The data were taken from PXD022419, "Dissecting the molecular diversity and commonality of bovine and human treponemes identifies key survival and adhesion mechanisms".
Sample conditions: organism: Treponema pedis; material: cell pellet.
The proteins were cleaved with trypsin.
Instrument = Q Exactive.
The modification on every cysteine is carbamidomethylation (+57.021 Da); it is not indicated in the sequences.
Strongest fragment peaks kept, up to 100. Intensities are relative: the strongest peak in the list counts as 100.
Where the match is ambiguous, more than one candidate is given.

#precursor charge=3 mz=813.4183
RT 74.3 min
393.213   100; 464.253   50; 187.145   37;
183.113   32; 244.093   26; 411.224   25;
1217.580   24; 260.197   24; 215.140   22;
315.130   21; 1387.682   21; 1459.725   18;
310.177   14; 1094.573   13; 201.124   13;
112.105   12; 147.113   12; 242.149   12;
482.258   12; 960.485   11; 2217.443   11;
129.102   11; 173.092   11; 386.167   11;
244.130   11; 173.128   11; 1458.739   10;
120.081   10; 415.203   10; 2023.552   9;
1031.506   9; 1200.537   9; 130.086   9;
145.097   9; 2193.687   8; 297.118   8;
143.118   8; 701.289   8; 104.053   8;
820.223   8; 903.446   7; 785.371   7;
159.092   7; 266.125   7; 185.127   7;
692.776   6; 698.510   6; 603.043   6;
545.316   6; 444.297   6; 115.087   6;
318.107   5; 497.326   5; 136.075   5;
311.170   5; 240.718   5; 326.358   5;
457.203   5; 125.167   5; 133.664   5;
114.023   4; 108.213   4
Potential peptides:
#1 (pyro)-QVVTAAADGAIAGIWAGHYIDDIK - 90%
Modified residues: cyclisation to pyroglutamate on the N-terminus
Formula: C111H168N28O34
Calculated monoisotopic mass: 2437.2278 Da
Backbone bonds with an ion: 11 of 23
From protein: Thioredoxin reductase (trxB, S6A3N3)
Protein positions: 287-310
Measured neutral mass: 2437.233 Da
Labelled peaks: 393.213 -> b4-H2O; 464.253 -> b5-H2O; 183.113 -> a2; 244.093 -> internal ADG; 411.224 -> b4; 1217.580 -> y10; 260.197 -> y2; 315.130 -> internal AADG; 1387.682 -> y12; 310.177 -> b3; 201.124 -> internal VT; 147.113 -> y1; 242.149 -> internal GAI; 482.258 -> b5; 960.485 -> y8; 129.102 -> y1-H2O; 173.092 -> internal TA; 244.130 -> internal TAA; 173.128 -> internal VT-CO; 1458.739 -> y13; 1031.506 -> y9; 130.086 -> y1-NH3; 145.097 -> internal TA-CO; 903.446 -> y7; 159.092 -> Imm-W; 266.125 -> internal AGH; 185.127 -> internal AI; 136.075 -> Imm-Y